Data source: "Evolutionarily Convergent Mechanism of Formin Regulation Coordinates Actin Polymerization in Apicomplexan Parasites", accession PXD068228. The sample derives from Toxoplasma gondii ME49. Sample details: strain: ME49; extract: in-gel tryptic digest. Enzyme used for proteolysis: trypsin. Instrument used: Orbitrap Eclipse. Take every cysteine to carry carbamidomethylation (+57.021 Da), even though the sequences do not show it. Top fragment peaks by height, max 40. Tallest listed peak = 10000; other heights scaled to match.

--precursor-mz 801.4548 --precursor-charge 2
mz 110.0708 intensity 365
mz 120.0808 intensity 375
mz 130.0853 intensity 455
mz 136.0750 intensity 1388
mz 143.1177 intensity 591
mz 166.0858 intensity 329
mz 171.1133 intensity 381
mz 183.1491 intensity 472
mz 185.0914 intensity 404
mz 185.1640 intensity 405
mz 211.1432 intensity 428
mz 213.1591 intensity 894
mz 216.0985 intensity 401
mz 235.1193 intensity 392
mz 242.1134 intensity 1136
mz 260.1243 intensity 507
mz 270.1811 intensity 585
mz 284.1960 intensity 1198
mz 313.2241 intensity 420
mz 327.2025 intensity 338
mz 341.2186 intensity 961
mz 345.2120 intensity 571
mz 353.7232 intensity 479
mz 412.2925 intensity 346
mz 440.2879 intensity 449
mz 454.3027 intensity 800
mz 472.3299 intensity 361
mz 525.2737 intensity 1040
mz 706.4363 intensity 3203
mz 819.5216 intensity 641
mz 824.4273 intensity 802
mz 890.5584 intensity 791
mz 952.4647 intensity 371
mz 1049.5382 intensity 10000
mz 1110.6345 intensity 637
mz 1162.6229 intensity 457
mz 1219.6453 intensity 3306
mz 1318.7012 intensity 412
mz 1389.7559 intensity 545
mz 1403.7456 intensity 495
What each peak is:
824.4273 y8+
1049.5382 y10+
525.2737 y10++
1162.6229 y11+
1219.6453 y12+
1318.7012 y13+
1389.7559 y14+
213.1591 b2+
284.1960 b3+
440.2879 b5+
185.1640 a2+
412.2925 a5+
143.1177 internal AV-CO
171.1133 internal AV
183.1491 internal LP-CO
211.1432 internal LP
216.0985 internal QS
270.1811 internal VGL
341.2186 internal LAVG
120.0808 Imm-F
Match: VLAVGLPQSAASVFSR (highly likely, 90%)
Mods: none
Precursor error: +0.8 ppm
Bonds covered: 6 of 15
Source protein: Uncharacterized protein (TGME49_270220, S8EYA3)
Observed mass: 1600.895 Da